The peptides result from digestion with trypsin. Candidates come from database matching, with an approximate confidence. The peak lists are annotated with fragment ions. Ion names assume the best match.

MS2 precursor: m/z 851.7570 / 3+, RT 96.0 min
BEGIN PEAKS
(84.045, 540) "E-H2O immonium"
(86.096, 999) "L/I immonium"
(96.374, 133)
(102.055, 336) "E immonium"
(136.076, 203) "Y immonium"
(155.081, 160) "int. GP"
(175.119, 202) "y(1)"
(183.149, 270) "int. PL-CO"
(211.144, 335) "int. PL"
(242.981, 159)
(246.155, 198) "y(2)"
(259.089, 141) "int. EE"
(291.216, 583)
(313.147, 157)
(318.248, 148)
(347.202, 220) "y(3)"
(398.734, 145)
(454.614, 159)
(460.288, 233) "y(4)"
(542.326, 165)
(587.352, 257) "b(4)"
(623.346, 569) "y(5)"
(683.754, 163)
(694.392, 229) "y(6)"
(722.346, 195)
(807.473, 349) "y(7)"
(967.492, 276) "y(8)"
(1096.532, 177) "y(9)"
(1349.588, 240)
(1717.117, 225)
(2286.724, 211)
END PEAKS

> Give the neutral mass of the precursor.
It comes to 2552.249 Da, via (m/z − 1.00728) × 3.

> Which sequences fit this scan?
[iTRAQ4plex]-LTLDSEEEGPLEEC[Carbamidomethyl]LAYLTAR [high]

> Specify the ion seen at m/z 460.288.
The signal at m/z 460.288 is annotated y(4): the last 4 residues (LTAR), charge 1+.

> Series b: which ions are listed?
b4.

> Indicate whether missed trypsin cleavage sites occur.
No, none.